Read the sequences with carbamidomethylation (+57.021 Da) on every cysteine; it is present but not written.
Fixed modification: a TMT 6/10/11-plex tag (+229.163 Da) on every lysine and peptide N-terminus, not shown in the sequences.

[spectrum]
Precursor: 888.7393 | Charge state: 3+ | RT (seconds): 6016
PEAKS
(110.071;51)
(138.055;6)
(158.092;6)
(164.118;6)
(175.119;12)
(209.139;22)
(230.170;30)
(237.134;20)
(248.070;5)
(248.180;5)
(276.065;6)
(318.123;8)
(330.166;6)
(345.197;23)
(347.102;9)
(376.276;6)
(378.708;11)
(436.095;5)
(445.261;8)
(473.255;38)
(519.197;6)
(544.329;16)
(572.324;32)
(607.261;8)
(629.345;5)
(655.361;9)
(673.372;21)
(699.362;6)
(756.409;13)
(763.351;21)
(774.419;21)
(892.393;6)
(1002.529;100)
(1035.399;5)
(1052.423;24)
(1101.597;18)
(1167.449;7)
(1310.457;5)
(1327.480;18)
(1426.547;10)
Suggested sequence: DQVTTLDVHVCDCEGVANSCR
Reliability: 0.99
Other contenders: none
Modified residues: only the fixed ones
Chemical formula: C103[13C]4H175N32[15N]O40S3
Calculated mass: 2663.1941 Da
Explained intensity: 93%
Backbone bonds with an ion: 15 of 20
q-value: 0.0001
Marked peaks:
* 110.071 = immonium H
* 158.092 = y_1-NH3
* 175.119 = y_1
* 209.139 = internal VH-CO
* 230.170 = whole tag
* 237.134 = internal VH
* 248.070 = internal SC
* 276.065 = internal CD
* 318.123 = y_2-NH3
* 330.166 = internal TLD
* 345.197 = b_1
* 347.102 = internal CEG
* 436.095 = internal CDC
* 445.261 = a_2
* 473.255 = b_2
* 519.197 = y_4-NH3
* 544.329 = a_3
* 572.324 = b_3
* 607.261 = y_5
* 655.361 = b_4-H2O
* 673.372 = b_4
* 756.409 = b_5-H2O
* 763.351 = y_7
* 774.419 = b_5
* 892.393 = y_8
* 1002.529 = b_7
* 1035.399 = y_9-NH3
* 1052.423 = y_9
* 1101.597 = b_8
* 1167.449 = y_10
* 1310.457 = y_11-NH3
* 1327.480 = y_11
* 1426.547 = y_12

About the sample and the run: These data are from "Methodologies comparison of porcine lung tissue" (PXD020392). Organism: Sus scrofa domesticus. Recorded for this sample: material: lung tissue; tmt mix: control and hydrogen sulfide inhalation lung samples; fraction: fraction 4. Peptides were produced with trypsin as the protease. Instrument and fragmentation method: Orbitrap Fusion Lumos, HCD.